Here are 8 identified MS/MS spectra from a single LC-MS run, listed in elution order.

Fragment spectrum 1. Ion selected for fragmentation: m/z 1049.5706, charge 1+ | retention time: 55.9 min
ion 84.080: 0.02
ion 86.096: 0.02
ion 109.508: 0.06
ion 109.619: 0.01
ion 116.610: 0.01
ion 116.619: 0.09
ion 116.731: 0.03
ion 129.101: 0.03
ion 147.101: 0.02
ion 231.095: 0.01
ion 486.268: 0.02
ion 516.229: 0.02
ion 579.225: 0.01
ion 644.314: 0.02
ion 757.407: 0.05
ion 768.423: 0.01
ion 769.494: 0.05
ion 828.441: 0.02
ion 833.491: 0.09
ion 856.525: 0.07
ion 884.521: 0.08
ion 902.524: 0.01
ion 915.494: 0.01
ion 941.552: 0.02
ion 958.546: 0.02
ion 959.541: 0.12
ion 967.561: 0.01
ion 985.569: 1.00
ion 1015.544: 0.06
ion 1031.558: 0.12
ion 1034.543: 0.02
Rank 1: SELRSVLVM(ox) (high)
Backbone bonds with an ion: 3 of 8; Organism: Homo sapiens; Neutral mass: 1048.563 Da; Residues the ladder does not order: S1-E2, L3-R4, S5-V8
Peak annotations:
* 86.096 = L/I immonium
* 486.268 = b4
* 768.423 = b7-NH3
* 769.494 = y7-CH4SO
* 833.491 = y7
* 856.525 = a8
* 884.521 = b8
* 985.569 = parent-CH4SO
* 1031.558 = parent-H2O

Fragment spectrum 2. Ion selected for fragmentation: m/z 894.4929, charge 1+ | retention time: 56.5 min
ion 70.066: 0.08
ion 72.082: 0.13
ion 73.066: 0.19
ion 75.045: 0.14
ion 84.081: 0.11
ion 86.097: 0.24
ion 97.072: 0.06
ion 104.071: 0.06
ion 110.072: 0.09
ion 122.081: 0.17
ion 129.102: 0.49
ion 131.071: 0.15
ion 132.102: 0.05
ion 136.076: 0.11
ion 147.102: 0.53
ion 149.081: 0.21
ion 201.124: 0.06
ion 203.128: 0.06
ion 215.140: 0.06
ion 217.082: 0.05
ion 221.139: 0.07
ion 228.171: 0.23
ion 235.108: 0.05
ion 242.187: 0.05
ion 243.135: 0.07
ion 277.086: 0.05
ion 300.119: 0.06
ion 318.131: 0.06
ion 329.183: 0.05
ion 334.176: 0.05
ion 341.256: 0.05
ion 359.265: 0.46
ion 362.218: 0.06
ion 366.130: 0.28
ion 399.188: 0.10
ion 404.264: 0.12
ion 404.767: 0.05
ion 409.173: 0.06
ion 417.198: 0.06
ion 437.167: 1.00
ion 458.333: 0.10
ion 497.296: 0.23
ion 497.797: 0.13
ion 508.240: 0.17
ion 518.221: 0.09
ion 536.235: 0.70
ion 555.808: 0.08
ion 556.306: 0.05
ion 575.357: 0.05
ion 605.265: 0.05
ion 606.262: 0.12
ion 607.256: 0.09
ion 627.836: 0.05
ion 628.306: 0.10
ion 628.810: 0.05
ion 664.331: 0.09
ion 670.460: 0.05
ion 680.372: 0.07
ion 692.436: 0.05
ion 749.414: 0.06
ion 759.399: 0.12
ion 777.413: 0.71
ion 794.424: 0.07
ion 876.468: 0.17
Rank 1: SDYAVKIV (very high)
Backbone bonds with an ion: 6 of 7; Organism: Homo sapiens; Neutral mass: 893.486 Da; Residues the ladder does not order: S1-D2
Peak annotations:
* 72.082 = V immonium
* 84.081 = K-NH3 immonium
* 86.097 = L/I immonium
* 136.076 = Y immonium
* 228.171 = internal-VK
* 235.108 = internal-YA
* 242.187 = internal-KI
* 334.176 = internal-YAV
* 341.256 = y3-H2O
* 359.265 = y3
* 366.130 = b3
* 409.173 = a4
* 437.167 = b4
* 458.333 = y4
* 508.240 = a5
* 518.221 = b5-H2O
* 536.235 = b5
* 664.331 = b6
* 692.436 = y6
* 759.399 = b7-H2O
* 777.413 = b7

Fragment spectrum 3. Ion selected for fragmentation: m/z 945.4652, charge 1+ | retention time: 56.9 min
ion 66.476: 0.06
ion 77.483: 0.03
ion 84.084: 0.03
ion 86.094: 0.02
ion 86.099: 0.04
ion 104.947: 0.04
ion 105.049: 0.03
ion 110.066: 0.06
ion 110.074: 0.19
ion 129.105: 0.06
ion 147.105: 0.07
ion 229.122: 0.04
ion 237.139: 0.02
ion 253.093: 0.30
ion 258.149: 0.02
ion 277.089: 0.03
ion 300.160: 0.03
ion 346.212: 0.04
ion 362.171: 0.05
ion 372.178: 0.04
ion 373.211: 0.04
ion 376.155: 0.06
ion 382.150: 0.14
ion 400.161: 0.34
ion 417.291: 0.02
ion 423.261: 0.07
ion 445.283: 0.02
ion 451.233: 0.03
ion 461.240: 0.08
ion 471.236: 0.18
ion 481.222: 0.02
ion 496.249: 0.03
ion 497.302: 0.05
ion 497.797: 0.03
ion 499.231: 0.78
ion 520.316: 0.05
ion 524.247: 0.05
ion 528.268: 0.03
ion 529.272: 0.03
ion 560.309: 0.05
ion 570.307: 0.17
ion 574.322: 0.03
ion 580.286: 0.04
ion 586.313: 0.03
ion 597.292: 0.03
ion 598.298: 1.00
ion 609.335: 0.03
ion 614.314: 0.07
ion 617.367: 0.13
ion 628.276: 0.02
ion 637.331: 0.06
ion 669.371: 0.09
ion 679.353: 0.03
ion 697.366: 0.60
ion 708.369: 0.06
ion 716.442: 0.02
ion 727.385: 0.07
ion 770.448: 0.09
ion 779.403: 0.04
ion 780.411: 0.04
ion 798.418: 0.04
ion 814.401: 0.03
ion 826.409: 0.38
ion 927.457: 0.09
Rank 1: HDFVVVET (very high)
Backbone bonds with an ion: 6 of 7; Organism: Homo sapiens; Neutral mass: 944.458 Da; Residues the ladder does not order: H1-D2
Peak annotations:
* 253.093 = b2
* 346.212 = internal-FVV
* 362.171 = internal-DFV
* 400.161 = b3
* 445.283 = internal-FVVV
* 461.240 = internal-DFVV
* 471.236 = a4
* 481.222 = b4-H2O
* 499.231 = b4
* 570.307 = a5
* 580.286 = b5-H2O
* 598.298 = b5
* 669.371 = a6
* 679.353 = b6-H2O
* 697.366 = b6
* 798.418 = a7
* 826.409 = b7
* 927.457 = parent-H2O
Looks chimeric with: VETGHLAAF, charge 1, m/z 944.49; its peaks: b5 524.247, b6 637.331, b7 708.369, b8 779.403

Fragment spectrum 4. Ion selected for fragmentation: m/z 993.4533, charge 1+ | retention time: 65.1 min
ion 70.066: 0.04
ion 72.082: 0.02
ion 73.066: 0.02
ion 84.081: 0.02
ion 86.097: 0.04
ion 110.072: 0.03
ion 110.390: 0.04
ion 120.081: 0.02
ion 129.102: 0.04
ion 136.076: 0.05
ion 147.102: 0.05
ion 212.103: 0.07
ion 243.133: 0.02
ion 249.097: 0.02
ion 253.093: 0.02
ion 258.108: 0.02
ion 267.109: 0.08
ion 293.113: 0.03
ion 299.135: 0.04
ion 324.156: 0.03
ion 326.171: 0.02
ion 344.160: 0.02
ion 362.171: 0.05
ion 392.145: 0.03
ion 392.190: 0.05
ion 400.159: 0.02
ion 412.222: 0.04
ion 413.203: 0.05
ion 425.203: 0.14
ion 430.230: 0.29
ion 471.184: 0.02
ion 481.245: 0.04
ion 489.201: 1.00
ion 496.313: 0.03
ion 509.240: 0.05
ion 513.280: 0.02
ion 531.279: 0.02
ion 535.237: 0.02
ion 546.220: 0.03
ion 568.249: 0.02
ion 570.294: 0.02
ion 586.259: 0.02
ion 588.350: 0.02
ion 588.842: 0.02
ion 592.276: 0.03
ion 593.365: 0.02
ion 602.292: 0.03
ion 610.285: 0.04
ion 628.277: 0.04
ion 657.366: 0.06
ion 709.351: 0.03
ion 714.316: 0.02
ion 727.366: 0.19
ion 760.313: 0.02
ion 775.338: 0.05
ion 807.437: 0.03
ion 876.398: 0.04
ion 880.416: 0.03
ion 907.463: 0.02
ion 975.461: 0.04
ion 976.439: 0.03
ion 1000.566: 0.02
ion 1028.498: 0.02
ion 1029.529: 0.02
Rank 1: EEFGTPNSL (high)
Backbone bonds with an ion: 3 of 8; Organism: Homo sapiens; Neutral mass: 992.446 Da; Residues the ladder does not order: E1-G4, P6-N7, S8-L9
Peak annotations:
* 70.066 = P immonium
* 86.097 = L/I immonium
* 120.081 = F immonium
* 412.222 = y4-H2O
* 413.203 = y4-NH3
* 430.230 = y4
* 531.279 = y5
* 546.220 = b5-H2O
* 570.294 = y6-H2O
* 775.338 = b7
* 975.461 = parent-H2O
* 976.439 = parent-NH3

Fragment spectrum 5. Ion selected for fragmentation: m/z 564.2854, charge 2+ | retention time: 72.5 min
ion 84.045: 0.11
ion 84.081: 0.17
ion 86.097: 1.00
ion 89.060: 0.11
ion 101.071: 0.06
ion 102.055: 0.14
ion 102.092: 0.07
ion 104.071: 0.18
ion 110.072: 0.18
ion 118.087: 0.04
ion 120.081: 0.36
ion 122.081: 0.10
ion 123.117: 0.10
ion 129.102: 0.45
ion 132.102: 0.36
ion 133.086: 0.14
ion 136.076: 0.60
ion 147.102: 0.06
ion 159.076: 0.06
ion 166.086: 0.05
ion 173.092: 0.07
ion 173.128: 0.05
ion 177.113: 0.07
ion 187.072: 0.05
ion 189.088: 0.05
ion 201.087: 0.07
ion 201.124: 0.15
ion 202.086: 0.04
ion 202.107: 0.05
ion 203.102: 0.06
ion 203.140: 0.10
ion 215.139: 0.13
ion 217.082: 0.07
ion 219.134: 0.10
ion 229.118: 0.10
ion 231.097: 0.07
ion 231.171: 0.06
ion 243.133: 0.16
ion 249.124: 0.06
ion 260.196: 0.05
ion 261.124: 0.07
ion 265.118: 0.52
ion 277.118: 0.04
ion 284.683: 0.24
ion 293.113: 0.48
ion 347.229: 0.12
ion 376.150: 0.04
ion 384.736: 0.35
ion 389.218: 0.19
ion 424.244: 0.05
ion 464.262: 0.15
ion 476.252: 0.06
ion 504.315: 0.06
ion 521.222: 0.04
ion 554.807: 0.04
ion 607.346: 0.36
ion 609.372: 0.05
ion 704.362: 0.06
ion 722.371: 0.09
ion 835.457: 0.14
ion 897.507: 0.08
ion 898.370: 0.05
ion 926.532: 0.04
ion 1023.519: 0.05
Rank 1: YELDPYKSL (very high)
Backbone bonds with an ion: 6 of 8; Organism: Homo sapiens; Neutral mass: 1126.556 Da; Residues the ladder does not order: Y1-E2, P5-Y6
Peak annotations:
* 84.045 = E-H2O immonium
* 84.081 = K-NH3 immonium
* 86.097 = L/I immonium
* 102.055 = E immonium
* 132.102 = y1
* 136.076 = Y immonium
* 201.124 = y2-H2O
* 215.139 = internal-EL-CO
* 219.134 = y2
* 229.118 = internal-LD
* 243.133 = internal-EL
* 261.124 = internal-PY
* 265.118 = a2
* 293.113 = b2
* 347.229 = y3
* 376.150 = internal-DPY
* 389.218 = internal-PYK
* 476.252 = internal-PYKS
* 521.222 = b4
* 607.346 = y5
* 704.362 = y6-H2O
* 722.371 = y6
* 835.457 = y7

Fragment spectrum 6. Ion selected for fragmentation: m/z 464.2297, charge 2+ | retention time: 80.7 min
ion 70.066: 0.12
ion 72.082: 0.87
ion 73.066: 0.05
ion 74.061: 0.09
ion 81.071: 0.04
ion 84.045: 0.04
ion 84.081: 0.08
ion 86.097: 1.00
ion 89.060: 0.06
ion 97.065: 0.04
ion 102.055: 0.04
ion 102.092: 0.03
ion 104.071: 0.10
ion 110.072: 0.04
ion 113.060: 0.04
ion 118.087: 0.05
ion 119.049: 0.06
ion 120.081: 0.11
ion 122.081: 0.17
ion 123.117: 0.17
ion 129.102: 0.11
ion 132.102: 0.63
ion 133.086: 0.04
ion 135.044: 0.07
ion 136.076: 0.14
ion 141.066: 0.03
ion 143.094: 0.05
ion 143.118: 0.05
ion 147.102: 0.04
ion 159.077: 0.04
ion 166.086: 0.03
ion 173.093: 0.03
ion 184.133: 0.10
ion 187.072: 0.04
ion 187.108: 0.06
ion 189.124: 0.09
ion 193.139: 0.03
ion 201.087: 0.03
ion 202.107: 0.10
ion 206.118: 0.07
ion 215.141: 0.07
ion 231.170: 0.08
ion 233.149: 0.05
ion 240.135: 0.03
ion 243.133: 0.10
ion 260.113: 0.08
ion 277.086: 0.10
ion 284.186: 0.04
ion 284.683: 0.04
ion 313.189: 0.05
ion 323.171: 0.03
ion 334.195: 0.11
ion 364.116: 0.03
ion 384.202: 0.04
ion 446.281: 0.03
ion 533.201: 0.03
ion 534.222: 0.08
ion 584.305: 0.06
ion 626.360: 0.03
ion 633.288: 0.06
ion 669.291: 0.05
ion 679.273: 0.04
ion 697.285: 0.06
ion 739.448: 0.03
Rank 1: M(ox)ESLGYVL (high)
Backbone bonds with an ion: 5 of 7; Organism: Homo sapiens; Neutral mass: 926.445 Da; Residues the ladder does not order: M1-E2, L4-G5
Peak annotations:
* 72.082 = V immonium
* 84.045 = E-H2O immonium
* 86.097 = L/I immonium
* 102.055 = E immonium
* 132.102 = y1
* 136.076 = Y immonium
* 231.170 = y2
* 277.086 = b2
* 364.116 = b3
* 534.222 = b5
* 633.288 = b6-CH4SO
* 669.291 = a6
* 679.273 = b6-H2O
* 697.285 = b6

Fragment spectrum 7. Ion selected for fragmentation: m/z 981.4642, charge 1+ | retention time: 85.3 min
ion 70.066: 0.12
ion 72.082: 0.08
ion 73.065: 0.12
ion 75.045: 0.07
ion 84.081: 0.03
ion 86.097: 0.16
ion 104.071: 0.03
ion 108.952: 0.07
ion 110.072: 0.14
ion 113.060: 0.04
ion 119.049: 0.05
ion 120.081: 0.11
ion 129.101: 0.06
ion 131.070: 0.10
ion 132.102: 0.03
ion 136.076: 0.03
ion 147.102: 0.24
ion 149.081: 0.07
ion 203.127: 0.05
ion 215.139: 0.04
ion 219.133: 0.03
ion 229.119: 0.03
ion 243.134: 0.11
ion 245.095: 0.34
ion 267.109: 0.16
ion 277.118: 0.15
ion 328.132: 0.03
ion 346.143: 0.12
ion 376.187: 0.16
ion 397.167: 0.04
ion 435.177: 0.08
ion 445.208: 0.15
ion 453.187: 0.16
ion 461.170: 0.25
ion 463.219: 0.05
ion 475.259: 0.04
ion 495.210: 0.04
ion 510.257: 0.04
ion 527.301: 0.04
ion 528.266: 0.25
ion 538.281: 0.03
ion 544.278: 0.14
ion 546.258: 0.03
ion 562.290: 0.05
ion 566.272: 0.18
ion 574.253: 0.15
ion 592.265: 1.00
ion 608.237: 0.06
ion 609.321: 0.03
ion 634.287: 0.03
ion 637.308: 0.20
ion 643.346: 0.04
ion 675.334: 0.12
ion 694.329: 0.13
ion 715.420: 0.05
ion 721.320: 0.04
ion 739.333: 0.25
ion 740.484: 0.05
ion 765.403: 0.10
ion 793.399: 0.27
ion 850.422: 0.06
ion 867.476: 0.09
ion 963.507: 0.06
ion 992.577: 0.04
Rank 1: LEFPM(ox)TDL (very high)
Backbone bonds with an ion: 5 of 7; Organism: Homo sapiens; Neutral mass: 980.457 Da; Residues the ladder does not order: L1-E2, T6-D7
Peak annotations:
* 70.066 = P immonium
* 86.097 = L/I immonium
* 120.081 = F immonium
* 132.102 = y1
* 215.139 = a2
* 229.119 = y2-H2O
* 243.134 = b2
* 328.132 = internal-PM(ox)T-H2O
* 346.143 = internal-PM(ox)T
* 461.170 = internal-PM(ox)TD
* 495.210 = y4
* 528.266 = y5-CH4SO
* 574.253 = y5-H2O
* 592.265 = y5
* 634.287 = b5
* 675.334 = y6-CH4SO
* 721.320 = y6-H2O
* 739.333 = y6

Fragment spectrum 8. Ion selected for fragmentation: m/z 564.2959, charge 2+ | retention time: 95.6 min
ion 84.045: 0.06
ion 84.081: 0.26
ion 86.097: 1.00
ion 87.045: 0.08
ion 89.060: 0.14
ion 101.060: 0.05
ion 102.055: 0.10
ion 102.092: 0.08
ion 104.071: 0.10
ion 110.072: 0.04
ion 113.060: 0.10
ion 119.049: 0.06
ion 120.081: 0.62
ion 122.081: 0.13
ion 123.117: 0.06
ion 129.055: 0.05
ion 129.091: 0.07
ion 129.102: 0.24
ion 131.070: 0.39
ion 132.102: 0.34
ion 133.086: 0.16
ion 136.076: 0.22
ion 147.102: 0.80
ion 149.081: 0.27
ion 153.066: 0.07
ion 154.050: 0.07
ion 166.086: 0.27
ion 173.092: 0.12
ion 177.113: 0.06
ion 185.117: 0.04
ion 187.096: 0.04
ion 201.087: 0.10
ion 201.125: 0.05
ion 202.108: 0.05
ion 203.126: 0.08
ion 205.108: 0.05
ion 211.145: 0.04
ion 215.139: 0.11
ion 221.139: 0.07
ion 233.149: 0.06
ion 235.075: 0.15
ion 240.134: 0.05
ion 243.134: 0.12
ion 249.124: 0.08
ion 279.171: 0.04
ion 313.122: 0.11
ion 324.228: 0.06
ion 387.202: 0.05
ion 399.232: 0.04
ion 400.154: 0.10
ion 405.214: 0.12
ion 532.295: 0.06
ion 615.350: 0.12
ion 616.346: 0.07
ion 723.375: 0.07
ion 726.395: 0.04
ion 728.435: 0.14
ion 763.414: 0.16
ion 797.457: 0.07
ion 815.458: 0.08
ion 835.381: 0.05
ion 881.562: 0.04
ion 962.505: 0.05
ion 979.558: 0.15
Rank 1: KEFPLLSM(ox)F (very high)
Backbone bonds with an ion: 5 of 8; Organism: Homo sapiens; Neutral mass: 1126.577 Da; Residues the ladder does not order: K1-F3, P4-L5
Peak annotations:
* 84.045 = E-H2O immonium
* 84.081 = K-NH3 immonium
* 86.097 = L/I immonium
* 102.055 = E immonium
* 120.081 = F immonium
* 166.086 = y1
* 240.134 = b2-H2O
* 249.124 = y2-CH4SO
* 313.122 = y2
* 324.228 = internal-PLL
* 387.202 = b3-H2O
* 399.232 = b7-H2O(2+)
* 400.154 = y3
* 405.214 = b3
* 532.295 = parent-CH4SO(2+)
* 615.350 = b5
* 723.375 = y6
* 728.435 = b6
* 797.457 = b7-H2O
* 962.505 = b8

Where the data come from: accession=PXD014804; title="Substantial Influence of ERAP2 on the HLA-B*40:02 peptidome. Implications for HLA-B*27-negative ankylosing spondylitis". This one is from Homo sapiens. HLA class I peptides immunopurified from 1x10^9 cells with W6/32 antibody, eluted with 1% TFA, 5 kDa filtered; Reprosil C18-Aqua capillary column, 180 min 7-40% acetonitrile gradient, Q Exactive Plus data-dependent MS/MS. The sample: strain: HMy2.C1R transfected with HLA-B*40:02; material: B lymphoblastoid cells; extract: HLA class I-bound peptides (W6/32 immunoaffinity, acid elution). The peptides were measured without protease digestion. For these spectra the fragmentation method was HCD.